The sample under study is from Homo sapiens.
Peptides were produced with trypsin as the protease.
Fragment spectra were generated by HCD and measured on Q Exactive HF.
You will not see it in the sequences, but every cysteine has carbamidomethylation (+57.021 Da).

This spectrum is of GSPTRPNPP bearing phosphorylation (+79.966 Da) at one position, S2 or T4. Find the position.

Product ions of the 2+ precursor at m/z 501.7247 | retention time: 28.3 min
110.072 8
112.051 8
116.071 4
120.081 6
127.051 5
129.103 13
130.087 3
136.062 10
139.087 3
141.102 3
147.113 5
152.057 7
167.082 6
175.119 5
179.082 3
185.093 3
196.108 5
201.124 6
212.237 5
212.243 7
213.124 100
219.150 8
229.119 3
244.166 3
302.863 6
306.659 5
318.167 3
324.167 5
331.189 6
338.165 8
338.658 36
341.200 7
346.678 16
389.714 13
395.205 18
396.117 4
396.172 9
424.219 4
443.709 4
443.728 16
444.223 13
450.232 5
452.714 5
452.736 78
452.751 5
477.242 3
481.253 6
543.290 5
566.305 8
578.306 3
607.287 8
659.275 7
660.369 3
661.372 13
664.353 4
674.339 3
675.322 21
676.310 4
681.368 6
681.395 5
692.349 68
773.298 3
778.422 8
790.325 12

The modification resides on S2; written in full, GS[+79.9663]PTRPNPP. The observation of y7^2+ at 389.714, y6 at 681.368 and y7 at 778.422 is consistent with S2 and inconsistent with T4.

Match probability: 99%
Peak identities: y1 = 116.071, b2-H3PO4 = 127.051, y2 = 213.124, b7-H3PO4^2+ = 346.678, y7^2+ = 389.714, b8-H3PO4^2+ = 395.205, y4 = 424.219, p-H3PO4^2+ = 452.736, b5-H3PO4 = 481.253, internal PTRPN = 566.305, b6-H3PO4 = 578.306, y6 = 681.368, b7-H3PO4 = 692.349, b7-NH3 = 773.298, y7 = 778.422, b7 = 790.325